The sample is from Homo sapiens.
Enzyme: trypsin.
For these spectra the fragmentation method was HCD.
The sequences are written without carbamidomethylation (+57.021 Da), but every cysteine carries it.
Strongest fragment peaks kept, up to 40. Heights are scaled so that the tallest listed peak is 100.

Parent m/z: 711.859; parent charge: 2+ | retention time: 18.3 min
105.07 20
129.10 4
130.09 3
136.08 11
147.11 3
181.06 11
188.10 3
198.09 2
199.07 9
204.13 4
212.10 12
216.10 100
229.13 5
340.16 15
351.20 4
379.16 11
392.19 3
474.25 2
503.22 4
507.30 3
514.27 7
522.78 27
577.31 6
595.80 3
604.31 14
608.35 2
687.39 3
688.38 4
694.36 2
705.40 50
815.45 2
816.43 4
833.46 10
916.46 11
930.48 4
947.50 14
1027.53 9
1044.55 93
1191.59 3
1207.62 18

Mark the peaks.
216.10	b2
1044.55	y9
705.40	y6
522.78	y9^2+
1207.62	y10
340.16	internal PNQ
604.31	y10^2+
947.50	y8
212.10	internal PN
136.08	imm Y
379.16	b3
833.46	y7
1027.53	y9-NH3
199.07	b2-NH3
514.27	y9-NH3^2+
816.43	y7-NH3
930.48	y8-NH3
204.13	y2
351.20	y3
688.38	y6-NH3
129.10	y1-H2O
503.22	internal QYPN
188.10	a2
595.80	y10-NH3^2+
507.30	y4
147.11	y1
687.39	y6-H2O
130.09	y1-NH3
694.36	internal PNQPTR
815.45	y7-H2O
474.25	y8^2+
198.09	b2-H2O
608.35	y5

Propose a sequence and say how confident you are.
1. SQYPNQPTRFGK, 0.99

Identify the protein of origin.
COUP transcription factor 2 (NR2F2, P24468), residues 351 to 362.

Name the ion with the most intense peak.
m/z 216.10 is b2: the first 2 residues (SQ), charge 1+.